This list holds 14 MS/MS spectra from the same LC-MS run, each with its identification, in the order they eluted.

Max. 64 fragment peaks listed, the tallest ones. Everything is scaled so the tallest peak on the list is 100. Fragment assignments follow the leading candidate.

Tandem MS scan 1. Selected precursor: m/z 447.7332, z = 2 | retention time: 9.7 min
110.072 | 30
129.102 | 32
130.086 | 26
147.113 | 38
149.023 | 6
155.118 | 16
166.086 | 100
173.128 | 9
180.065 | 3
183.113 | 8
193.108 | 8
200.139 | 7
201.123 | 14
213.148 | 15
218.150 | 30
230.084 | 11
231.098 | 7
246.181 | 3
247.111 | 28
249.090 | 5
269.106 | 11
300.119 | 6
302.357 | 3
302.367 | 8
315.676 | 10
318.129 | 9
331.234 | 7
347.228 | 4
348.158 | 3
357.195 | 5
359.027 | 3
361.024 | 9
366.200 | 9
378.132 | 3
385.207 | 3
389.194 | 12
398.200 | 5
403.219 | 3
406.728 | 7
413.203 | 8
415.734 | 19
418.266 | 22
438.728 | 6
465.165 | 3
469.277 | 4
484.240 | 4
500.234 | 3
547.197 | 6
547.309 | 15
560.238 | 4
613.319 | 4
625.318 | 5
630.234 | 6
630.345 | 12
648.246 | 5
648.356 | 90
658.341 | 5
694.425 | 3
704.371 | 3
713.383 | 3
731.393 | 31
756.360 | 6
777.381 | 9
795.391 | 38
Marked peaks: {"147.113": "y1 +K", "218.150": "y2 +A", "331.234": "y3 +I", "418.266": "y4 +S", "547.309": "y5 +E", "648.356": "y6 +T", "795.391": "y7 +M[Oxidation]", "398.200": "y7 2+", "247.111": "b2 +VM[Oxidation]", "348.158": "b3 +T", "129.102": "y1-H2O", "130.086": "y1-NH3", "200.139": "y2-H2O", "201.123": "y2-NH3", "630.345": "y6-H2O", "315.676": "y6-H2O 2+", "731.393": "y7-CH4SO", "777.381": "y7-H2O", "366.200": "y7-CH4SO 2+", "389.194": "y7-H2O 2+", "183.113": "b2-CH4SO", "413.203": "b4-CH4SO", "500.234": "b5-CH4SO", "613.319": "b6-CH4SO", "415.734": "p-CH4SO 2+", "438.728": "p-H2O 2+", "231.098": "TE internal", "249.090": "M[Oxidation]T internal", "300.119": "TES-H2O internal", "318.129": "TES internal", "378.132": "M[Oxidation]TE internal", "465.165": "M[Oxidation]TES internal"}
Sequence: VM[Oxidation]TESIAK (very high)
Calculated monoisotopic mass: 893.4528 Da; Bonds covered: 7 of 7

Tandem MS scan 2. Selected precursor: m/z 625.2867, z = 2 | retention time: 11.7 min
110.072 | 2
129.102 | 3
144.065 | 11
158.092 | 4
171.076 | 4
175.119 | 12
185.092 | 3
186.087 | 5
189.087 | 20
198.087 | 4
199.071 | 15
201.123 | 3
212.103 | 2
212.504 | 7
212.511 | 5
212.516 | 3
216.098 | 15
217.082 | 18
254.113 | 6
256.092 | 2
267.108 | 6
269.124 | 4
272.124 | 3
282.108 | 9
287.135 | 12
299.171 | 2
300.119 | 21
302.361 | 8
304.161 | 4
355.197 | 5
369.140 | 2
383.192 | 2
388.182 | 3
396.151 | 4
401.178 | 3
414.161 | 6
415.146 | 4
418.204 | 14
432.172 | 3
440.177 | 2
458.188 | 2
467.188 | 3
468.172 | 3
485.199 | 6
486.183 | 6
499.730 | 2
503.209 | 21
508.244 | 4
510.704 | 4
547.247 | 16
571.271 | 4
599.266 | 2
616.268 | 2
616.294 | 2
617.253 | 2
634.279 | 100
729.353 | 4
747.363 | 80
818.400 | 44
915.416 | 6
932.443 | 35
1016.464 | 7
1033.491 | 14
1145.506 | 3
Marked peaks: {"175.119": "y1 +R", "304.161": "y2 +E", "418.204": "y3 +N", "547.247": "y4 +E", "634.279": "y5 +S", "747.363": "y6 +L", "818.400": "y7 +A", "932.443": "y8 +N", "1033.491": "y9 +T", "217.082": "b2 +DT", "432.172": "b4 +TN", "503.209": "b5 +A", "616.294": "b6 +L", "158.092": "y1-NH3", "287.135": "y2-NH3", "401.178": "y3-NH3", "616.268": "y5-H2O", "617.253": "y5-NH3", "729.353": "y6-H2O", "915.416": "y8-NH3", "1016.464": "y9-NH3", "508.244": "y9-H2O 2+", "199.071": "b2-H2O", "300.119": "b3-H2O", "414.161": "b4-H2O", "415.146": "b4-NH3", "485.199": "b5-H2O", "486.183": "b5-NH3", "599.266": "b6-NH3", "189.087": "a2", "186.087": "NA internal", "198.087": "TN-H2O internal", "201.123": "LS internal", "216.098": "TN internal", "299.171": "NAL internal", "388.182": "TTNA internal"}
Sequence: DTTNALSENER (very high)
Calculated monoisotopic mass: 1248.5582 Da; Bonds covered: 9 of 10

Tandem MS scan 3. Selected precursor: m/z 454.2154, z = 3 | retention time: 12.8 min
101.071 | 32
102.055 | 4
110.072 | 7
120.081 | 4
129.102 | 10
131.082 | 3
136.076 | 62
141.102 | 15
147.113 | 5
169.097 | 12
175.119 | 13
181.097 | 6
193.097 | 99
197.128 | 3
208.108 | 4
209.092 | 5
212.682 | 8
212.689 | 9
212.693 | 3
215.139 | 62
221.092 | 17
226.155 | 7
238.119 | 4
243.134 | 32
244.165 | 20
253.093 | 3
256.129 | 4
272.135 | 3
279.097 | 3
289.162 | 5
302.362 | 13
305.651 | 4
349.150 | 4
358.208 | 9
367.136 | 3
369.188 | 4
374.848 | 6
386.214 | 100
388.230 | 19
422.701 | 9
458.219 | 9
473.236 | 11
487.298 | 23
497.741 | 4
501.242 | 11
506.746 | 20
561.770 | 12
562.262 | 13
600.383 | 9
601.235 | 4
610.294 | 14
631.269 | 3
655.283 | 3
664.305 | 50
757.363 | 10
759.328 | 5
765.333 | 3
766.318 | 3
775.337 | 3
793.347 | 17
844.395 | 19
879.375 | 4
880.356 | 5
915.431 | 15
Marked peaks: {"147.113": "y1 +K", "244.165": "y2 +P", "358.208": "y3 +N", "473.236": "y4 +D", "610.294": "y5 +H", "305.651": "y5 2+", "757.363": "y6 +F", "844.395": "y7 +S", "422.701": "y7 2+", "915.431": "y8 +A", "458.219": "y8 2+", "506.746": "y9 2+ +P", "221.092": "b2 +GY", "349.150": "b3 +Q", "129.102": "y1-H2O", "226.155": "y2-H2O", "497.741": "y9-H2O 2+", "561.770": "y10-H2O 2+", "562.262": "y10-NH3 2+", "193.097": "a2", "141.102": "PA-CO internal", "169.097": "PA internal", "238.119": "PAS-H2O internal", "253.093": "HD internal", "256.129": "PAS internal", "367.136": "HDN internal", "655.283": "PASFHD internal", "101.071": "imm Q", "110.072": "imm H", "120.081": "imm F", "136.076": "imm Y"}
Sequence: GYQPASFHDNPK (very high)
Calculated monoisotopic mass: 1359.6208 Da; Bonds covered: 10 of 11; From protein: Cytochrome c oxidase subunit 2 (cyoA, A0A378KA59)
Apparently also in the isolation window: NKDGTDQLVVNR [z=3] - y1 175.119, y2 289.162, y3 388.230, y4 487.298, y5 600.383, b6 631.269, b7 759.328

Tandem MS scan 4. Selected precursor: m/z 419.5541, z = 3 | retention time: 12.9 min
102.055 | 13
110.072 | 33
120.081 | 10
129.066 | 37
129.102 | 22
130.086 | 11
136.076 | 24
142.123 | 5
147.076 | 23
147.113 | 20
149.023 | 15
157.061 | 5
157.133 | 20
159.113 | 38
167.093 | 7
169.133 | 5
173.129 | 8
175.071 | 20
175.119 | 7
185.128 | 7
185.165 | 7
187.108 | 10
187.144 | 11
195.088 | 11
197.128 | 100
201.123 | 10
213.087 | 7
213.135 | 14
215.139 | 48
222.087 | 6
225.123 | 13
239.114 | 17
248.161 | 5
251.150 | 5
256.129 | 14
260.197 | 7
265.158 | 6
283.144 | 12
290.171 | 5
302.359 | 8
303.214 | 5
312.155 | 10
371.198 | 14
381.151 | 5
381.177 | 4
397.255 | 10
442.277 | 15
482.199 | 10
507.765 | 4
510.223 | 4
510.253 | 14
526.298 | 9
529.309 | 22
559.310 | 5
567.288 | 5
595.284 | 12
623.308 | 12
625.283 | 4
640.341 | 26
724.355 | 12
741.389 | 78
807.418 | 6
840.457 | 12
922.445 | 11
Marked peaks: {"147.113": "y1 +K", "260.197": "y2 +I", "397.255": "y3 +H", "526.298": "y4 +E", "640.341": "y5 +N", "741.389": "y6 +T", "371.198": "y6 2+", "840.457": "y7 +V", "507.765": "y9 2+ +SS", "129.102": "y1-H2O", "130.086": "y1-NH3", "724.355": "y6-NH3", "225.123": "b2-H2O", "312.155": "b3-H2O", "102.055": "a1", "215.139": "a2", "381.151": "NEH internal", "482.199": "TNEH internal", "110.072": "imm H"}
Sequence: EISSVTNEHIK (very high)
Calculated monoisotopic mass: 1255.6408 Da; Bonds covered: 8 of 10; From protein: Transmembrane protein (JBJ86_13805, A0AAN5PK01)

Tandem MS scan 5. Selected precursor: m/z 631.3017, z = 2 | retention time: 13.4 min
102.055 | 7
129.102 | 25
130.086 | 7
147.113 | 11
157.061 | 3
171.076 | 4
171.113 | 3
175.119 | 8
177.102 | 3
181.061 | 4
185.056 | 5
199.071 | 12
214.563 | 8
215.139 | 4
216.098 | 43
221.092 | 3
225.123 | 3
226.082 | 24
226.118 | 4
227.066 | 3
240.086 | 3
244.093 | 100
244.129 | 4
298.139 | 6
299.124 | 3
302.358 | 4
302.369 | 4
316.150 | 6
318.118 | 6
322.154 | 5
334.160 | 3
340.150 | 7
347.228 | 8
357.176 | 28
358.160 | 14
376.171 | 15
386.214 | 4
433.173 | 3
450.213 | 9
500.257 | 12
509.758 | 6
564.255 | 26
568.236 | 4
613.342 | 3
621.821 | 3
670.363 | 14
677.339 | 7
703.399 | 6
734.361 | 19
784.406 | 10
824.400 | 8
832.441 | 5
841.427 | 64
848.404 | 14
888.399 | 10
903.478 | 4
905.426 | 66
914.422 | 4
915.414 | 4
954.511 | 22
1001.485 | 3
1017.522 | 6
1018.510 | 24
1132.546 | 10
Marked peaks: {"175.119": "y1 +R", "322.154": "y2 +M[Oxidation]", "450.213": "y3 +Q", "564.255": "y4 +N", "677.339": "y5 +L", "734.361": "y6 +G", "848.404": "y7 +N", "905.426": "y8 +G", "1018.510": "y9 +I", "509.758": "y9 2+", "244.093": "b2 +NE", "357.176": "b3 +I", "386.214": "y3-CH4SO", "500.257": "y4-CH4SO", "613.342": "y5-CH4SO", "670.363": "y6-CH4SO", "784.406": "y7-CH4SO", "841.427": "y8-CH4SO", "888.399": "y8-NH3", "954.511": "y9-CH4SO", "1001.485": "y9-NH3", "226.082": "b2-H2O", "227.066": "b2-NH3", "340.150": "b3-NH3", "568.236": "b6-NH3", "216.098": "a2", "171.113": "IG internal", "102.055": "imm E"}
Sequence: NEIGNGLNQM[Oxidation]R (very high)
Calculated monoisotopic mass: 1260.5881 Da; Bonds covered: 9 of 10
Apparently also in the isolation window: KDNAELQDSLK [z=2] - y1 147.113, b2 244.129, y3 347.228, y6 703.399, y7 832.441, y8 903.478, b8 914.422, y9 1017.522, y10 1132.546

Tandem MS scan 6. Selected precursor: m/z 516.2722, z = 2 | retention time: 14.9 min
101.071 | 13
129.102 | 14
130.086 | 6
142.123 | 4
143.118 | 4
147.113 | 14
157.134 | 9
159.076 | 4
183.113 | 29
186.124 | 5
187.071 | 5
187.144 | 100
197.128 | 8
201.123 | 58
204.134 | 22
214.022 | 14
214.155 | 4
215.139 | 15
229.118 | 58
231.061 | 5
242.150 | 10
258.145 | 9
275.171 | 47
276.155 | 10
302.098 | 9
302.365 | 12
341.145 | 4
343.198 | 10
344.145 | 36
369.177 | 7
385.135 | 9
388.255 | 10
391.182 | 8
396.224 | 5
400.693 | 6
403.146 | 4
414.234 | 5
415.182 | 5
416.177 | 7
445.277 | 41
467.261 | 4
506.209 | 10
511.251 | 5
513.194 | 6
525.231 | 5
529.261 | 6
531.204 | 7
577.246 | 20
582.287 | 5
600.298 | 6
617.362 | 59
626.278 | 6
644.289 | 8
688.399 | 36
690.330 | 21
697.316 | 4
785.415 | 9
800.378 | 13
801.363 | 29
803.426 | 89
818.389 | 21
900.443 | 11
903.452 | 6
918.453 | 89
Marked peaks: {"147.113": "y1 +K", "204.134": "y2 +G", "275.171": "y3 +A", "388.255": "y4 +L", "445.277": "y5 +G", "617.362": "y7 +TA", "688.399": "y8 +A", "803.426": "y9 +D", "918.453": "y10 +D", "229.118": "b2 +ID", "344.145": "b3 +D", "415.182": "b4 +A", "644.289": "b7 +TAG", "129.102": "y1-H2O", "130.086": "y1-NH3", "186.124": "y2-H2O", "258.145": "y3-NH3", "785.415": "y9-H2O", "900.443": "y10-H2O", "626.278": "b7-H2O", "201.123": "a2", "159.076": "DA-CO internal", "187.071": "DA internal", "231.061": "DD internal", "242.150": "AGL internal", "302.098": "DDA internal", "343.198": "TAGL internal", "403.146": "DDAT internal"}
Sequence: IDDATAGLAGK (very high)
Calculated monoisotopic mass: 1030.5295 Da; Bonds covered: 9 of 10

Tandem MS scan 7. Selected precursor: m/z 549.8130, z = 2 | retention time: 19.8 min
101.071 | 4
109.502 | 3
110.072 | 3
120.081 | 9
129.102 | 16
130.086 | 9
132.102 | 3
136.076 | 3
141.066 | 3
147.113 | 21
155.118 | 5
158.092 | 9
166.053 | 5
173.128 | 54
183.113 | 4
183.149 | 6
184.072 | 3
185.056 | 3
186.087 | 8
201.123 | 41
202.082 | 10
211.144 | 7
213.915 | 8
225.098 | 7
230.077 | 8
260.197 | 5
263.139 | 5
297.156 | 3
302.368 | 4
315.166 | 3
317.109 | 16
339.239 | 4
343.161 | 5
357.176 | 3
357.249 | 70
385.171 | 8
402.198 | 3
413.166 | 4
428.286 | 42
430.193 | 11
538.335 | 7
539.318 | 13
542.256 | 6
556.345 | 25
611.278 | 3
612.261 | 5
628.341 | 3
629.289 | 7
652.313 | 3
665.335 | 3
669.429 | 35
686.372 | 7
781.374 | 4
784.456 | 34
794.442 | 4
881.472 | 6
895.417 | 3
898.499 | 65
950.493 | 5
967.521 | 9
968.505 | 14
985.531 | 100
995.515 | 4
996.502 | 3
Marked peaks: {"147.113": "y1 +K", "260.197": "y2 +I", "357.249": "y3 +P", "428.286": "y4 +A", "556.345": "y5 +Q", "669.429": "y6 +L", "784.456": "y7 +D", "898.499": "y8 +N", "985.531": "y9 +S", "201.123": "b2 +IS", "315.166": "b3 +N", "430.193": "b4 +D", "129.102": "y1-H2O", "130.086": "y1-NH3", "339.239": "y3-H2O", "539.318": "y5-NH3", "881.472": "y8-NH3", "967.521": "y9-H2O", "968.505": "y9-NH3", "183.113": "b2-H2O", "297.156": "b3-H2O", "413.166": "b4-NH3", "173.128": "a2", "402.198": "a4", "183.149": "PI-CO internal", "184.072": "SN-H2O internal", "202.082": "SN internal", "211.144": "PI internal", "230.077": "ND internal", "317.109": "SND internal", "343.161": "NDL internal", "357.176": "DLQ internal", "101.071": "imm Q"}
Sequence: ISNDLQAPIK (very high)
Calculated monoisotopic mass: 1097.6081 Da; Bonds covered: 9 of 9

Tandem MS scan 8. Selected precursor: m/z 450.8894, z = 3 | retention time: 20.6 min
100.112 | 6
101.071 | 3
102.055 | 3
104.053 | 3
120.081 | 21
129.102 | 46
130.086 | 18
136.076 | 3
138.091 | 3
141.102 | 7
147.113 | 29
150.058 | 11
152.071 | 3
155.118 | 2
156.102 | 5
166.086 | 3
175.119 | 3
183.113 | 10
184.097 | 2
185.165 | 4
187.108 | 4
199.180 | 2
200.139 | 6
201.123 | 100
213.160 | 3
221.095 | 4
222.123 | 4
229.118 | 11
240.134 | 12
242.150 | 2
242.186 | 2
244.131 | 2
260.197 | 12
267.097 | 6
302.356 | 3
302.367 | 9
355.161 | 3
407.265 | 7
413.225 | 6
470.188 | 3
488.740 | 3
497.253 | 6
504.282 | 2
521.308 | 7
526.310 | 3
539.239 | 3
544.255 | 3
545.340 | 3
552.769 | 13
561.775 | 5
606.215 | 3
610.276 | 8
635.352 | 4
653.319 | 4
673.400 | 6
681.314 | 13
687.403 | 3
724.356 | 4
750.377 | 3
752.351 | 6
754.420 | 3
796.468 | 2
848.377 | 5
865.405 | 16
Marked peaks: {"147.113": "y1 +K", "260.197": "y2 +L", "407.265": "y3 +F", "521.308": "y4 +N", "635.352": "y5 +N", "750.377": "y6 +D", "865.405": "y7 +D", "497.253": "y8 2+ +K", "561.775": "y9 2+ +E", "229.118": "b2 +DL", "129.102": "y1-H2O", "130.086": "y1-NH3", "242.186": "y2-H2O", "504.282": "y4-NH3", "848.377": "y7-NH3", "488.740": "y8-NH3 2+", "552.769": "y9-H2O 2+", "201.123": "a2", "244.131": "KD internal", "102.055": "imm E", "120.081": "imm F"}
Sequence: DLEKDDNNFLK (very high)
Calculated monoisotopic mass: 1349.6463 Da; Bonds covered: 9 of 10

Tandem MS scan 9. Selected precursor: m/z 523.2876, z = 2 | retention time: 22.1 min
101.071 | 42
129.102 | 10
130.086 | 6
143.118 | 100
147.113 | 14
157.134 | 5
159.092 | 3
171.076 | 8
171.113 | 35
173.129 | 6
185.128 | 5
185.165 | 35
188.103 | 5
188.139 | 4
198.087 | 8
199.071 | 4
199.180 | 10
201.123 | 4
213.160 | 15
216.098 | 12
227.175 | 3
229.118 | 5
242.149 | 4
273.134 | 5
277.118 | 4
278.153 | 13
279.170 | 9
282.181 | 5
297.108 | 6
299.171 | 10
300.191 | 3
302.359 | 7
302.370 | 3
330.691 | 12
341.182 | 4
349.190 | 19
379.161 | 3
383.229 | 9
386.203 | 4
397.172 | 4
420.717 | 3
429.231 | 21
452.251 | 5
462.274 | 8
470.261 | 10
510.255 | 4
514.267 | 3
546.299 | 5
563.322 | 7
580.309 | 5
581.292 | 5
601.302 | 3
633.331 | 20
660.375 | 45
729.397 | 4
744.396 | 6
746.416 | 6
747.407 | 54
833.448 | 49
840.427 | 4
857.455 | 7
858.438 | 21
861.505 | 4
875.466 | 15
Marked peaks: {"147.113": "y1 +K", "278.153": "y2 +M", "349.190": "y3 +A", "462.274": "y4 +L", "563.322": "y5 +T", "660.375": "y6 +P", "330.691": "y6 2+", "747.407": "y7 +S", "875.466": "y8 +Q", "171.113": "b2 +GL", "299.171": "b3 +Q", "386.203": "b4 +S", "129.102": "y1-H2O", "130.086": "y1-NH3", "546.299": "y5-NH3", "729.397": "y7-H2O", "857.455": "y8-H2O", "858.438": "y8-NH3", "429.231": "y8-H2O 2+", "143.118": "a2", "157.134": "LA-CO internal", "185.128": "LA internal", "188.103": "QS-CO internal", "198.087": "QS-H2O internal", "216.098": "QS internal", "242.149": "LQ internal", "383.229": "PTLA internal", "514.267": "PTLAM internal", "101.071": "imm Q"}
Sequence: GLQSPTLAMK (very high)
Calculated monoisotopic mass: 1044.5638 Da; Bonds covered: 8 of 9
Apparently also in the isolation window: IVSISSINGR [z=2] - b2 213.160, b3 300.191, y6 633.331, y7 746.416, y8 833.448

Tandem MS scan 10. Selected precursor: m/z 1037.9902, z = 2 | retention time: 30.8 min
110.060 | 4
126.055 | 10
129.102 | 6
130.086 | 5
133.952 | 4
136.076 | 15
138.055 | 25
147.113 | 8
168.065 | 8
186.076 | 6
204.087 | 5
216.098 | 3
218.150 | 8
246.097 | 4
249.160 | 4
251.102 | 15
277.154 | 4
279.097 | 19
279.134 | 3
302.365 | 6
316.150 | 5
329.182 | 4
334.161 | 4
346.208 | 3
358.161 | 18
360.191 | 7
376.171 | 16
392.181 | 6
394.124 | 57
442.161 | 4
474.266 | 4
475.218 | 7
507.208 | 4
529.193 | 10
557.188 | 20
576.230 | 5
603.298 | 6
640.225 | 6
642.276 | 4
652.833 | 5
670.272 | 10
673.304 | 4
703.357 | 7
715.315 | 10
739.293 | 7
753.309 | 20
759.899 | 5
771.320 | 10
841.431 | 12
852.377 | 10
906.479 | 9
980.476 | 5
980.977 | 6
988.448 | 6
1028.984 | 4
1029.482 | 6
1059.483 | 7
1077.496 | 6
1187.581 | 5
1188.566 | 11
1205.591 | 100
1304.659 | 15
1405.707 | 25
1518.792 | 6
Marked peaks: {"147.113": "y1 +K", "218.150": "y2 +A", "346.208": "y3 +Q", "474.266": "y4 +Q", "906.479": "y7 +RFE", "1205.591": "y10 +PSD", "1304.659": "y11 +V", "652.833": "y11 2+", "1405.707": "y12 +T", "703.357": "y12 2+", "1518.792": "y13 +L", "759.899": "y13 2+", "841.431": "y14 2+ +Y", "980.476": "y16 2+ +YD", "279.097": "b2 +DY", "394.124": "b3 +D", "557.188": "b4 +Y", "670.272": "b5 +L", "771.320": "b6 +T", "129.102": "y1-H2O", "130.086": "y1-NH3", "329.182": "y3-NH3", "1187.581": "y10-H2O", "1188.566": "y10-NH3", "753.309": "b6-H2O", "852.377": "b7-H2O", "251.102": "a2", "529.193": "a4", "642.276": "a5", "1028.984": "p-H2O 2+", "1029.482": "p-NH3 2+", "249.160": "YL-CO internal", "277.154": "YL internal", "392.181": "DYL internal", "442.161": "YDY internal", "136.076": "imm Y", "980.977": "y16 2+ isotope"}
Sequence: DYDYLTVPSDRFEQQAK (very high)
Calculated monoisotopic mass: 2073.9643 Da; Bonds covered: 12 of 16

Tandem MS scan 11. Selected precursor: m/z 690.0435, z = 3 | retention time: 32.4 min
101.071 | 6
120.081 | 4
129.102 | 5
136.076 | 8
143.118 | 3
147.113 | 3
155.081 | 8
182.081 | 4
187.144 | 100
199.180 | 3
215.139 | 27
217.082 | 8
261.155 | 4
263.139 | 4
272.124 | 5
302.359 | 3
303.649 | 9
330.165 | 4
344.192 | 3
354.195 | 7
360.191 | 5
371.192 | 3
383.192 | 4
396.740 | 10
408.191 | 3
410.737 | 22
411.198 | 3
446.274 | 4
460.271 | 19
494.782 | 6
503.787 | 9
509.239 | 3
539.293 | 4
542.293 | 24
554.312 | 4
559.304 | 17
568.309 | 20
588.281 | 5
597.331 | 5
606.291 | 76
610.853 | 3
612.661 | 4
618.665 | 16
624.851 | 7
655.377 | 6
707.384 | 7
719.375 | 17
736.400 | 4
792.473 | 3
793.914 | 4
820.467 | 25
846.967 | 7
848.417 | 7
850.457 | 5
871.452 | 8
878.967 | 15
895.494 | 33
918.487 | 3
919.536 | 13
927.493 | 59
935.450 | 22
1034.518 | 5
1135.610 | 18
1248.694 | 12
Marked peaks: {"147.113": "y1 +K", "261.155": "y3 +GG", "408.191": "y4 +M[Oxidation]", "509.239": "y5 +T", "606.291": "y6 +P", "303.649": "y6 2+", "719.375": "y7 +L", "360.191": "y7 2+", "848.417": "y8 +E", "935.450": "y9 +S", "1034.518": "y10 +V", "736.400": "y14 2+", "793.914": "y15 2+ +D", "850.457": "y16 2+ +I", "878.967": "y17 2+ +G", "927.493": "y18 2+ +P", "618.665": "y18 3+", "215.139": "b2 +TL", "610.853": "b12 2+", "129.102": "y1-H2O", "344.192": "y4-CH4SO", "542.293": "y6-CH4SO", "588.281": "y6-H2O", "655.377": "y7-CH4SO", "871.452": "y9-CH4SO", "846.967": "y17-CH4SO 2+", "895.494": "y18-CH4SO 2+", "918.487": "y18-H2O 2+", "187.144": "a2", "155.081": "PG internal", "217.082": "SE internal", "330.165": "SEL internal", "383.192": "PGID internal", "539.293": "PGIDR internal"}
Sequence: TLPGIDRPAIVSELPTM[Oxidation]GGK (very high)
Calculated monoisotopic mass: 2067.1034 Da; Bonds covered: 14 of 19; From protein: Phosphate acyltransferase (plsX, Q5ZVP8)

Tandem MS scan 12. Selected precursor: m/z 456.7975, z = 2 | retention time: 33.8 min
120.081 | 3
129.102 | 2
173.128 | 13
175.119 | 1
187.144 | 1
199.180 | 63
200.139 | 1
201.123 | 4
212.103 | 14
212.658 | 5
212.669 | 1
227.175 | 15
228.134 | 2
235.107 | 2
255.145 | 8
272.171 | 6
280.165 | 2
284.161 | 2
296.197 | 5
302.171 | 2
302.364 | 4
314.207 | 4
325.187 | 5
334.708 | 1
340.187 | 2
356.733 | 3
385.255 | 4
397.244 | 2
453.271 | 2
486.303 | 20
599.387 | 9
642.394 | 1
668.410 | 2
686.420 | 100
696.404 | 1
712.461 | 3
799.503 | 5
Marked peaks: {"175.119": "y1 +R", "272.171": "y2 +P", "385.255": "y3 +L", "486.303": "y4 +T", "599.387": "y5 +I", "686.420": "y6 +S", "799.503": "y7 +I", "227.175": "b2 +LI", "314.207": "b3 +S", "255.145": "y2-NH3", "668.410": "y6-H2O", "334.708": "y6-H2O 2+", "296.197": "b3-H2O", "199.180": "a2", "173.128": "IS-CO internal", "201.123": "IS internal", "284.161": "SIT-H2O internal", "302.171": "SIT internal"}
Sequence: LISITLPR (very high)
Calculated monoisotopic mass: 911.5804 Da; Bonds covered: 7 of 7; From protein: Large ribosomal subunit protein uL5 (rplE, Q5ZYN1)

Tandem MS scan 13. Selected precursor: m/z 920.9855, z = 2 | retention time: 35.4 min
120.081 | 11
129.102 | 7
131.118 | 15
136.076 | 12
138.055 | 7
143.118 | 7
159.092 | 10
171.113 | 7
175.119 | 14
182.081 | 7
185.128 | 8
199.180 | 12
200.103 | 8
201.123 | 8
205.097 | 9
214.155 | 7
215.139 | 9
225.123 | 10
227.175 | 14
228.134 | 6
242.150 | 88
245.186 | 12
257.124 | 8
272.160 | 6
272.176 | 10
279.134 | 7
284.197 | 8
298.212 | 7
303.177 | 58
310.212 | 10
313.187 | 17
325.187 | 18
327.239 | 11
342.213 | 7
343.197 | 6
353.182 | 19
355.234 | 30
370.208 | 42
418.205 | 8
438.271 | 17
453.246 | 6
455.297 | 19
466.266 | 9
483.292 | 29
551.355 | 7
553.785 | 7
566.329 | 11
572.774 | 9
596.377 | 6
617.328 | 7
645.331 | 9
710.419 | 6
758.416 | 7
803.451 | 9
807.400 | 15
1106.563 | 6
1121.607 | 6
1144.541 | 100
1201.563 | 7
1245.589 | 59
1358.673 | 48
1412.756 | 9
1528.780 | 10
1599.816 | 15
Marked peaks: {"175.119": "y1 +R", "303.177": "y2 +Q", "418.205": "y3 +D", "645.331": "y5 +NI", "758.416": "y6 +L", "1144.541": "y9 +PC[Carbamidomethyl]E", "572.774": "y9 2+", "1245.589": "y10 +T", "1358.673": "y11 +I", "1528.780": "y13 +GI", "1599.816": "y14 +A", "242.150": "b2 +IQ", "313.187": "b3 +A", "370.208": "b4 +G", "483.292": "b5 +I", "596.377": "b6 +I", "225.123": "b2-NH3", "353.182": "b4-NH3", "466.266": "b5-NH3", "214.155": "a2", "342.213": "a4", "455.297": "a5", "143.118": "GI-CO internal", "171.113": "GI internal", "199.180": "II-CO internal", "200.103": "QA internal", "215.139": "IT internal", "227.175": "II internal", "228.134": "LN internal", "257.124": "QAG internal", "284.197": "GII internal", "355.234": "AGII internal"}
Sequence: IQAGIITPC[Carbamidomethyl]ELNIDQR (very high)
Calculated monoisotopic mass: 1839.9513 Da; Bonds covered: 11 of 15

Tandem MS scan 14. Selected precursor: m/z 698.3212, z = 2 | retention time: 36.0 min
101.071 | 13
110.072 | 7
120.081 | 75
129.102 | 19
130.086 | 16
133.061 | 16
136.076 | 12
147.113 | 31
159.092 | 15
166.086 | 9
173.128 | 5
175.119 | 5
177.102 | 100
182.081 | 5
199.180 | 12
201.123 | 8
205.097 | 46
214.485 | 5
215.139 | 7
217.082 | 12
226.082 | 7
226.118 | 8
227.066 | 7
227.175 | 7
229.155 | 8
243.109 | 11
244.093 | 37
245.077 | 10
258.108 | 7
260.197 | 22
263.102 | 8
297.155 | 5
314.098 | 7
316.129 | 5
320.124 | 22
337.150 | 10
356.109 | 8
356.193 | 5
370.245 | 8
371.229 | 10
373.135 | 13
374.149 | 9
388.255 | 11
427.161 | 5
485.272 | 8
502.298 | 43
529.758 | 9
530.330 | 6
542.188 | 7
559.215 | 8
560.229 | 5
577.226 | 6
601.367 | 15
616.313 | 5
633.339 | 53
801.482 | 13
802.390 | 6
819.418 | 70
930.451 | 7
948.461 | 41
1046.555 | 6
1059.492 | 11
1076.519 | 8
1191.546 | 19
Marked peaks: {"147.113": "y1 +K", "260.197": "y2 +L", "388.255": "y3 +Q", "502.298": "y4 +N", "633.339": "y5 +M", "819.418": "y6 +W", "948.461": "y7 +E", "1076.519": "y8 +Q", "1191.546": "y9 +D", "205.097": "b2 +GF", "320.124": "b3 +D", "577.226": "b5 +QE", "129.102": "y1-H2O", "130.086": "y1-NH3", "370.245": "y3-H2O", "371.229": "y3-NH3", "485.272": "y4-NH3", "616.313": "y5-NH3", "802.390": "y6-NH3", "930.451": "y7-H2O", "1059.492": "y8-NH3", "529.758": "y8-H2O 2+", "559.215": "b5-H2O", "177.102": "a2", "243.109": "NQ internal", "244.093": "DQ internal", "258.108": "QE internal", "263.102": "FD internal", "316.129": "EW internal", "356.193": "NQL internal", "373.135": "DQE internal", "374.149": "MNQ internal", "560.229": "WMNQ internal", "101.071": "imm Q", "120.081": "imm F", "159.092": "imm W"}
Sequence: GFDQEWMNQLK (very high)
Calculated monoisotopic mass: 1394.6289 Da; Bonds covered: 9 of 10

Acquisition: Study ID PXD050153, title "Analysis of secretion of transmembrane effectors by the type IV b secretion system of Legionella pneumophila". organism=Legionella pneumophila. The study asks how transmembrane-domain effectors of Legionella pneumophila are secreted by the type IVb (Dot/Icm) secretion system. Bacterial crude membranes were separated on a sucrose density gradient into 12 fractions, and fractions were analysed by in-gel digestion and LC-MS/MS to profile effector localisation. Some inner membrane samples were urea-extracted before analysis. Sucrose gradient membrane fractionation into 12 fractions, optional 8 M urea extraction, SDS-PAGE, in-gel trypsin/chymotrypsin digestion; Easy-nLC 1200 reversed phase 57 or 87 min gradient, Q Exactive HF data-dependent HCD. The sample was digested using trypsin. How were the ions fragmented? By HCD.